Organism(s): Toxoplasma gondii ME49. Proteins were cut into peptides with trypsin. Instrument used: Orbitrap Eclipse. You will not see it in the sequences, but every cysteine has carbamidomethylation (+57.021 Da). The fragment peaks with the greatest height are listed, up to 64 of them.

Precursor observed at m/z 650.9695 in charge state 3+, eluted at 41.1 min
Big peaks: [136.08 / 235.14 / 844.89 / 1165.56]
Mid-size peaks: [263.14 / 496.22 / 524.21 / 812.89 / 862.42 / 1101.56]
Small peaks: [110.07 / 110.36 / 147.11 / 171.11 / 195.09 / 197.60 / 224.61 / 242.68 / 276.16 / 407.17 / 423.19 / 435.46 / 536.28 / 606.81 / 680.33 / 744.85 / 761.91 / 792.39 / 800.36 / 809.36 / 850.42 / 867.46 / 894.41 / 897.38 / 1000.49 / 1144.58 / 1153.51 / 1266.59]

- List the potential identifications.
  1. YVAEEGHPFEQQIM(ox)EK - 0.99

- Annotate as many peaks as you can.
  [(110.07, "H immonium"), (136.08, "Y immonium"), (147.11, "y1"), (171.11, "int VA"), (195.09, "int GH"), (235.14, "a2"), (263.14, "b2"), (276.16, "y2"), (423.19, "y3"), (536.28, "y4"), (680.33, "y11++"), (744.85, "y12++"), (792.39, "y6"), (800.36, "y13-H2O++"), (809.36, "y13++"), (812.89, "y14-CH4SO++"), (844.89, "y14++"), (862.42, "y15-CH4SO++"), (894.41, "y15++"), (1101.56, "y9-CH4SO"), (1165.56, "y9")]

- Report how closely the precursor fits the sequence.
  The calculated m/z equals 650.9683; accordingly, the error equals +1.9 ppm.

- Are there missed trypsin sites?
  None present.